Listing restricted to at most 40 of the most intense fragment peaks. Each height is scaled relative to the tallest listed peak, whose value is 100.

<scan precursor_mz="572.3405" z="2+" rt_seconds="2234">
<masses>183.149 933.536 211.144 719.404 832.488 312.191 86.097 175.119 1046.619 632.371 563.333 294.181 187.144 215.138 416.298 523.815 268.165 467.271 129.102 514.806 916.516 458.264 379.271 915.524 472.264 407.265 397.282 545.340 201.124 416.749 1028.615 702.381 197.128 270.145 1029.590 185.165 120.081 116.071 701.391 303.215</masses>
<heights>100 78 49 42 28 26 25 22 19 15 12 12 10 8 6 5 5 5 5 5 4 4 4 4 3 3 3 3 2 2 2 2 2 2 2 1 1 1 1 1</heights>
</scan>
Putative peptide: PLTLSSELKR
Conf.: very high
Formula: C50H90N14O16 | Precursor error: +0.5 ppm | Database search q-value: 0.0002 | Organism: Caulobacter vibrioides | Cleavage: one end was not made by the enzyme
Matched peaks: 86.097 -> imm L/I, 175.119 -> y1, 183.149 -> a2, 187.144 -> int. LT-28, 197.128 -> int. LT-18, 201.124 -> int. LS, 211.144 -> b2, 215.138 -> int. LT, 294.181 -> b3-18, 303.215 -> y2, 312.191 -> b3, 407.265 -> b4-18, 416.298 -> y3, 416.749 -> y7^2+, 458.264 -> y8-18^2+, 467.271 -> y8^2+, 514.806 -> y9-18^2+, 523.815 -> y9^2+, 545.340 -> y4, 563.333 -> p-18^2+, 632.371 -> y5, 701.391 -> y6-18, 702.381 -> y6-17, 719.404 -> y6, 832.488 -> y7, 915.524 -> y8-18, 916.516 -> y8-17, 933.536 -> y8, 1028.615 -> y9-18, 1029.590 -> y9-17, 1046.619 -> y9

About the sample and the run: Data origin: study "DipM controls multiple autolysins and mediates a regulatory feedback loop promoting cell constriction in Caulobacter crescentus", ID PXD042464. The sample was taken from Caulobacter vibrioides. Recorded for this sample: strain: NA1000 derivative; material: cells; extract: anti-FLAG co-immunoprecipitation after formaldehyde crosslinking. The proteins were cleaved with trypsin. Instrument and fragmentation method: Q Exactive Plus, HCD.